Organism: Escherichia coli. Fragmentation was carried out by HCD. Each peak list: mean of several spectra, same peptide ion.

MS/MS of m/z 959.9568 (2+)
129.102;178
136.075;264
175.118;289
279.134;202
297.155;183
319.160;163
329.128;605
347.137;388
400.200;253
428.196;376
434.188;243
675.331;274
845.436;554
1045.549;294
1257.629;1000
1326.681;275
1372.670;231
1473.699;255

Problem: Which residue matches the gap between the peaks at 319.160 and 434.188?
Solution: The match is aspartate (D): gap 115.028, residue mass 115.027.

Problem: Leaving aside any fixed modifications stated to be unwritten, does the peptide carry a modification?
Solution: No.

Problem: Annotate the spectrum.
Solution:
  319.16 y3 +GDK
  434.19 y4 +D
  675.33 y6 +QI
  845.44 y8 +GI
  1045.55 y10 +SI
  1257.63 y12 +PD
  1473.70 y14 +TD
  347.14 b4
  129.10 y1-18
  329.13 b4-18
  428.20 b5-18

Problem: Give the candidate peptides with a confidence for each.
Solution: GGMTVTDPDSIGIQIDGDK
Probability correct: 99%